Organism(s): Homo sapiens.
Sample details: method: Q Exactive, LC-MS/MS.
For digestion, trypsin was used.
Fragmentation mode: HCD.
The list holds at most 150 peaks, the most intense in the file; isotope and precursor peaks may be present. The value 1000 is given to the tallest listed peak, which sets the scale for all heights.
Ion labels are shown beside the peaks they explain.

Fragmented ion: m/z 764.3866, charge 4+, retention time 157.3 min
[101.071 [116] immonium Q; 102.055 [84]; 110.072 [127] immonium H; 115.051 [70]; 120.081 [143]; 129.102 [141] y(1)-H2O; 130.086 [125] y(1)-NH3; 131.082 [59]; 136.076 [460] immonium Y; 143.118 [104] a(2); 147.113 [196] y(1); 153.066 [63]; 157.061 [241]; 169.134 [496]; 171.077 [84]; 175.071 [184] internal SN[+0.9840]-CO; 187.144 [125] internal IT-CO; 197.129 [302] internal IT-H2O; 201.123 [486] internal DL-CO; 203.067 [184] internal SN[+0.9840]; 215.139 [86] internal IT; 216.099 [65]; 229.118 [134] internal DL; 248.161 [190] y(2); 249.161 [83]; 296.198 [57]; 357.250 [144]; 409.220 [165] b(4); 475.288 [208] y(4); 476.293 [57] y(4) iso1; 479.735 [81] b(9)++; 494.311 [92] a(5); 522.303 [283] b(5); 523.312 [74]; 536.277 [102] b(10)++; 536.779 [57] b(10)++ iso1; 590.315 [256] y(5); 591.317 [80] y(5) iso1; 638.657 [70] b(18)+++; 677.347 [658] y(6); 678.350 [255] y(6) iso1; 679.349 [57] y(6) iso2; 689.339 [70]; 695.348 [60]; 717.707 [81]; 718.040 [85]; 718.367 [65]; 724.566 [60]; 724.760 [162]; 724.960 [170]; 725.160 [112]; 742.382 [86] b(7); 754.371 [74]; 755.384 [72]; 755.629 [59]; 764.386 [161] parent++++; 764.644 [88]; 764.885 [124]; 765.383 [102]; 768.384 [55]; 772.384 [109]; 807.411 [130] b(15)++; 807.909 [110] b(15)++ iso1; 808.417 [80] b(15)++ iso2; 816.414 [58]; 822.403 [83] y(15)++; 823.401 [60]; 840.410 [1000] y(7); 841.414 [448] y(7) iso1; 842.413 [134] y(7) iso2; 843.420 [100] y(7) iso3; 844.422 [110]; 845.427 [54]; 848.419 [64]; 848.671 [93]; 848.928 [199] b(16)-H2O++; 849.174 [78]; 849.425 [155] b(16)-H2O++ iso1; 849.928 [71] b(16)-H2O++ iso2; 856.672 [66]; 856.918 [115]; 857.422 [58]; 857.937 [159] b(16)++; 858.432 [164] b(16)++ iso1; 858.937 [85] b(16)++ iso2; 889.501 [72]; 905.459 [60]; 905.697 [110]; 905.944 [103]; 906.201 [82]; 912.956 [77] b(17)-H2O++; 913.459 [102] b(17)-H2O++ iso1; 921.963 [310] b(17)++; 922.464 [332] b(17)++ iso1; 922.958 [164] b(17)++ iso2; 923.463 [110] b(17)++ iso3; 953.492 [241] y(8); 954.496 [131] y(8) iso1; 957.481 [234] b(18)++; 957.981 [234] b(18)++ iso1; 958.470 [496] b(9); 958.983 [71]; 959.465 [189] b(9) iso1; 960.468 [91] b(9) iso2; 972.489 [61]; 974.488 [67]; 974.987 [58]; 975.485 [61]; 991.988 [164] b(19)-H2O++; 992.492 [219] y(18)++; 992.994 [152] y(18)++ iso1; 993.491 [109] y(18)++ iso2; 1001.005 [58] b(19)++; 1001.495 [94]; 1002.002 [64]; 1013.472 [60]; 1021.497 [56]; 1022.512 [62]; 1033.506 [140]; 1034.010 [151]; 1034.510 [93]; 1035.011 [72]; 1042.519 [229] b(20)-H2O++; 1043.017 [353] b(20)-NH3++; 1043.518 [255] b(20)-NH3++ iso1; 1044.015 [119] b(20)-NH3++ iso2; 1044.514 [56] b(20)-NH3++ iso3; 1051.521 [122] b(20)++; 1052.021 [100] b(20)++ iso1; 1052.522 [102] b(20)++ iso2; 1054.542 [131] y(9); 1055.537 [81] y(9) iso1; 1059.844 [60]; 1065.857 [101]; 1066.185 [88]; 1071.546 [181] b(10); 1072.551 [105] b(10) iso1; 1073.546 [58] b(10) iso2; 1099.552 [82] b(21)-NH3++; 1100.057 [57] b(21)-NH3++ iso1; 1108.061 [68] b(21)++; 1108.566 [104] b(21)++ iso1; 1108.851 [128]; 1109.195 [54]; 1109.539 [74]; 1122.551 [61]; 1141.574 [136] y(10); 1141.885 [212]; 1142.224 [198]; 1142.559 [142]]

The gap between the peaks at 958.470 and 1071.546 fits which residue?
Gap: 113.076 | Match: leucine or isoleucine (L/I) | Residue mass: 113.084

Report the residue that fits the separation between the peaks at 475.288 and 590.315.
The gap equals 115.027 and corresponds to asparagine (N) with deamidation, which has a residue mass of 115.027.

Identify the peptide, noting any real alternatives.
  GITHIGYTDLPSRMATQASTLYSN[+0.9840]NITK (0.90)
  GITHIGYTDLPSRMATQASTLYSNN[+0.9840]ITK (0.05)
The site of the modification is ambiguous.

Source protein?
NAD(P) transhydrogenase, mitochondrial (NNT, Q13423), residues 367 to 394.

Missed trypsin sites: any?
1; cleavage was missed after R13.

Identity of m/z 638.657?
The ion at m/z 638.657 is b(18)+++, corresponding to the first 18 residues (GITHIGYTDLPSRMATQA), charge 3+.

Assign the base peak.
m/z: 840.410 | Ion: y(7) | Description: the last 7 residues (YSNNITK), charge 1+